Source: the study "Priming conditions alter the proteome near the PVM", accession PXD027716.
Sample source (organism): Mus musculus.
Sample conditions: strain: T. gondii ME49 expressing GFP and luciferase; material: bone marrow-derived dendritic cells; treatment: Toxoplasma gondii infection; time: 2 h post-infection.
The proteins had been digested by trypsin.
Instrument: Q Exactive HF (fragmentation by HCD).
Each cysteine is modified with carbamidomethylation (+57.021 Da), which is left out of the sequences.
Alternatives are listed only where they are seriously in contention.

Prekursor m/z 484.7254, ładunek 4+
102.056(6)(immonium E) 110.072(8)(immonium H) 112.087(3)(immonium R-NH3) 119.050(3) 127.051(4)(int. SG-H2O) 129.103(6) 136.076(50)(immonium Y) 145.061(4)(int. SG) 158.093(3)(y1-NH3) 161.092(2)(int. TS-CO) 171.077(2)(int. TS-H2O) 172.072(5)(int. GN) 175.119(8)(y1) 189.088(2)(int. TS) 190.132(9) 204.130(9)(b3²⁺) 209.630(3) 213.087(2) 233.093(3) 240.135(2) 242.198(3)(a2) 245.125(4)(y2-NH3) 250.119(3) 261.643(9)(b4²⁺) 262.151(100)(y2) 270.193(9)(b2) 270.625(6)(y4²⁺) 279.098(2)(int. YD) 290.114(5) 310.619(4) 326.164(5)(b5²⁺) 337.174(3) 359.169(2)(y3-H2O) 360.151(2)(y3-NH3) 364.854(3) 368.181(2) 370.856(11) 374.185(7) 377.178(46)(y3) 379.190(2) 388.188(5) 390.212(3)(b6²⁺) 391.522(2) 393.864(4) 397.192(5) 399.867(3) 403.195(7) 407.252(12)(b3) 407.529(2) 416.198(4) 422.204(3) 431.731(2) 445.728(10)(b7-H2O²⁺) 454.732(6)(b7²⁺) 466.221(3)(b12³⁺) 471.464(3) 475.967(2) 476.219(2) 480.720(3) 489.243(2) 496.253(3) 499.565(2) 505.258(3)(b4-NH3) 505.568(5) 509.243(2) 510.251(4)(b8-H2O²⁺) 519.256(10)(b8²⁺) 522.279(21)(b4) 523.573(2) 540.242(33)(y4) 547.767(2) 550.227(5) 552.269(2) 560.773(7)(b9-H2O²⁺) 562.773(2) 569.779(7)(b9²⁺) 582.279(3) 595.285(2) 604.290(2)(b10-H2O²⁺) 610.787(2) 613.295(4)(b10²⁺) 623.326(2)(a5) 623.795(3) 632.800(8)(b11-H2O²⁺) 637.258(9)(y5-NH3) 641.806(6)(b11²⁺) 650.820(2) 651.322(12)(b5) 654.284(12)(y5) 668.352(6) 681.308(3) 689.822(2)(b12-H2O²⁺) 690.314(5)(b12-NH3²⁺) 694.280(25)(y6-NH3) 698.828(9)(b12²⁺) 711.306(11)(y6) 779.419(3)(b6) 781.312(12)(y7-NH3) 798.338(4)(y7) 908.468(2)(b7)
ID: RLHDEKEETSGNYDSR
Assignment confidence: secure, 99%
PTMs: none
Formula: C78H122N26O32
Calculated mass: 1934.8718 Da
Precursor mass error: +0.3 ppm
Share of listed intensity explained: 77%
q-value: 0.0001
From protein: Protein diaphanous homolog 1 (Diaph1, O08808)
Neutral mass: 1934.872 Da
Residues whose order the peaks leave open: R1-L2